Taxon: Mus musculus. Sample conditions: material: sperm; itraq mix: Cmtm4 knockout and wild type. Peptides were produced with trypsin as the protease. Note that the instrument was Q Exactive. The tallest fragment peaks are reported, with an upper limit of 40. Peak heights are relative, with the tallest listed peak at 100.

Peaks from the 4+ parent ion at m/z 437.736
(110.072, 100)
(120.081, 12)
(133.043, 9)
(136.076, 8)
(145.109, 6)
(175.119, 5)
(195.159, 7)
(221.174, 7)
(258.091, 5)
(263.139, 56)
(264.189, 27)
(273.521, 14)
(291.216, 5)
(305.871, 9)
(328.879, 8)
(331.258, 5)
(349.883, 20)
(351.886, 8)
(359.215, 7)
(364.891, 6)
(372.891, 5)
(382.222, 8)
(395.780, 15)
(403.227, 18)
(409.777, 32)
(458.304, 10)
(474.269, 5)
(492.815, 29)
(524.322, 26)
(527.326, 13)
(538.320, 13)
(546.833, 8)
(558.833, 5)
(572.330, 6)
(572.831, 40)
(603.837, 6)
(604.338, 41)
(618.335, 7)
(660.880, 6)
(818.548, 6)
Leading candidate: [iTRAQ4plex]-K[iTRAQ4plex]K[iTRAQ4plex]EPC[Carbamidomethyl]C[Carbamidomethyl]LHPF
Confidence: 90%
PTMs: an iTRAQ 4-plex tag on the N-terminus, an iTRAQ 4-plex tag on K1, an iTRAQ 4-plex tag on K2, carbamidomethylation on C5 and carbamidomethylation on C6 | Elemental formula: C70[13C]9H126N19[15N]3O18S2 | Calculated mass: 1746.9275 Da | Intensity explained: 46% | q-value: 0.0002 | Residues the ladder does not order: K1-E3, L7-H8, P9-F10
What each peak is:
263.14  y2
818.55  b3
409.78  b3^2
273.52  b3^3
458.30  b4^2
305.87  b4^3
538.32  b5^2
359.22  b5^3
618.34  b6^2
258.09  PC[Carbamidomethyl] internal
110.07  imm(H)
120.08  imm(F)
133.04  imm(C(cam))
145.11  cleaved tag